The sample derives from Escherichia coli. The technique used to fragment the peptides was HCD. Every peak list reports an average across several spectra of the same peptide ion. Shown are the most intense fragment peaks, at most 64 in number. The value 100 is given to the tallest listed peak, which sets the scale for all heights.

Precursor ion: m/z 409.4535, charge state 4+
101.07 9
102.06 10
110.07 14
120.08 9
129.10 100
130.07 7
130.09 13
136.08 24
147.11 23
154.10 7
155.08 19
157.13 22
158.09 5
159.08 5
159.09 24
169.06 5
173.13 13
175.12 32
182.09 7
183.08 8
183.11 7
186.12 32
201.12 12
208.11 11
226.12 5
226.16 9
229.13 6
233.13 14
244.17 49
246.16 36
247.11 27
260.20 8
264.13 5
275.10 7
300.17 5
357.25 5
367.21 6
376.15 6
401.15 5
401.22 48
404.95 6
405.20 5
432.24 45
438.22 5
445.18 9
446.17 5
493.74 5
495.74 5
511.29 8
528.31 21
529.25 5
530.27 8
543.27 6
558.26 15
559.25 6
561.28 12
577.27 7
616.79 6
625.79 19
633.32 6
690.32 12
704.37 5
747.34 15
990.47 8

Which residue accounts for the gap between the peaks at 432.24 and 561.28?
Gap of 129.04 observed, consistent with residue mass 129.04 for glutamate (E).

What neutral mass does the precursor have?
Neutral mass: 1633.785 Da; formula: (m/z − 1.00728) × 4.

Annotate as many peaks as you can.
175.12: y1 +R
246.16: y2 +A
432.24: y3 +W
561.28: y4 +E
747.34: y6 +DA
438.22: y7++ +K
990.47: y8 +D
495.74: y8++
577.27: y9++ +Y
625.79: y10++ +P
158.09: y1-NH3
208.11: y3-NH3++
543.27: y4-H2O
616.79: y10-H2O++
182.09: b2-H2O
183.08: b2-NH3
367.21: b4-H2O
233.13: b5-NH3++
493.74: b9-NH3++
529.25: b10-NH3++
101.07: a1
229.13: a3
404.95: prec-H2O++++
405.20: prec-NH3++++
376.15: internal PYD
690.32: internal PYDKDA
102.06: E immonium
136.08: Y immonium
159.09: W immonium

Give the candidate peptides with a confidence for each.
QAGKPYDKDAEWAR (99%)